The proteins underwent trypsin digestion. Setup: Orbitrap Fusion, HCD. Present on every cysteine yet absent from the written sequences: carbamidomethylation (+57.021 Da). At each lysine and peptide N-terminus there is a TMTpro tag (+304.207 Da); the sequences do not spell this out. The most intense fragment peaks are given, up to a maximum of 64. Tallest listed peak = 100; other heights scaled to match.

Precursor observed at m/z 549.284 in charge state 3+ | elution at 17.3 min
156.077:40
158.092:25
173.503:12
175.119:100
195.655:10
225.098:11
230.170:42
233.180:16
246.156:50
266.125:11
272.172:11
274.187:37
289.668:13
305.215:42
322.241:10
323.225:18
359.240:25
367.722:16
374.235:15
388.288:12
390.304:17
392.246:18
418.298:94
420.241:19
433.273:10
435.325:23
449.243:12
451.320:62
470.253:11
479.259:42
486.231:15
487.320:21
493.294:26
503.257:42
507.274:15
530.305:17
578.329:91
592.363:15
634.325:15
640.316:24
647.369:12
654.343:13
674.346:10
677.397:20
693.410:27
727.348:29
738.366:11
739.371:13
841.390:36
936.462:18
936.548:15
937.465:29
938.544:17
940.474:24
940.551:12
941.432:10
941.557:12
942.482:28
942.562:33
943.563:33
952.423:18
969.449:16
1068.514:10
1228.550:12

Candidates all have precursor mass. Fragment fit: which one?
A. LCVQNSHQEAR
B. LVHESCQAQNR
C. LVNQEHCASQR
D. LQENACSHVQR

LCVQNSHQEAR, choice A. b and y ions matched in the spectrum: 12 for A, 3 for B, 3 for C and 4 for D.

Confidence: 0.99
Peak assignments:
ion	m/z
y1-NH3	158.092
y1	175.119
y2	246.156
whole tag	305.215
a1	390.304
b1	418.298
y4-NH3	486.231
y4	503.257
b2	578.329
y5	640.316
b3	677.397
y6	727.348
y7	841.390
y8-NH3	952.423
y8	969.449
y9	1068.514
y10	1228.550